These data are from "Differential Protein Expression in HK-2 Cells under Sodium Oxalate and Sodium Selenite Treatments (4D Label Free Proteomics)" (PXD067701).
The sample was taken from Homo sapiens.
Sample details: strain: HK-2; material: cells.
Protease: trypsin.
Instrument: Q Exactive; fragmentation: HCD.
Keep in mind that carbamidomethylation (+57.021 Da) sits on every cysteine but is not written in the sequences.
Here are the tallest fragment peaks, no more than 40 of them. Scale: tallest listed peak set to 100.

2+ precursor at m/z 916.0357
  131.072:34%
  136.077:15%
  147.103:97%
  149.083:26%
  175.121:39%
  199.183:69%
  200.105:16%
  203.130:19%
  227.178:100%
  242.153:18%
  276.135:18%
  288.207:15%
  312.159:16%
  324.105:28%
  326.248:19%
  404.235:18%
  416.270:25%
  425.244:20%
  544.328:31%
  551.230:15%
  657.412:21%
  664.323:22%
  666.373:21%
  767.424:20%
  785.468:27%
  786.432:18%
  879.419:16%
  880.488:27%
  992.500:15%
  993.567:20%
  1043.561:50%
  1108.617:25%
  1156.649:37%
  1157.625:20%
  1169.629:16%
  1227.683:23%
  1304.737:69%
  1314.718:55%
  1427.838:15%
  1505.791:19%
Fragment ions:
y3	404.24
y5	666.37
y6	767.42
y7	880.49
y8	993.57
y9	1108.62
y11	1304.74
y13	1505.79
b2	227.18
b3	326.25
b13	1427.84
a2	199.18
int. PVD	312.16
int. PVDI	425.24
imm Y	136.08
Proposed sequence: LIVSNPVDILTYVAWK
Est. probability: 70%
Other candidates: IIVSNPVDILTYVAWK (25%)
These differ only by I and L, which have the same mass.
Observed mass: 1830.057 Da